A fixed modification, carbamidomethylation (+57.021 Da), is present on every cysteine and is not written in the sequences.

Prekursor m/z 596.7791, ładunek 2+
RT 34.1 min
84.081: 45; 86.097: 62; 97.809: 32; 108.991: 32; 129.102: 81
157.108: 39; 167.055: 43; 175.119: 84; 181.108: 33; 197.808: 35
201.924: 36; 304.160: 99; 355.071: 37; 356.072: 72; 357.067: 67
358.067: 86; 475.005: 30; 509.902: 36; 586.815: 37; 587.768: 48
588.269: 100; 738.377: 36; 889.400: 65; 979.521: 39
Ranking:
  RPNFNMEER [good]
Elemental formula: C49H77N17O16S | Explained intensity: 34% | Bonds covered: 2 of 8 | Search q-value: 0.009 | Protein match: Fructose-1,6-bisphosphatase class 3 (fbp, A0ABN3ZEW6) | Protein positions: 320-328 | Protein's organism: Bacillus atrophaeus | Order not fixed by the main ion series: R1-E7
Matched peaks:
prec-NH3++: 588.27
y(2): 304.16
y(1): 175.12
b(7): 889.40
prec-H2O++: 587.77
y(1)-H2O: 157.11

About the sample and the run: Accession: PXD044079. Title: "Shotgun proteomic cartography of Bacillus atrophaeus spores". Sample origin: Bacillus atrophaeus ATCC 9372. Recorded for this sample: strain: ATCC 9372; material: spores; extract: SDS-PAGE single band, trypsin digest. Proteins were subjected to digestion with trypsin. Source instrument: Q Exactive HF.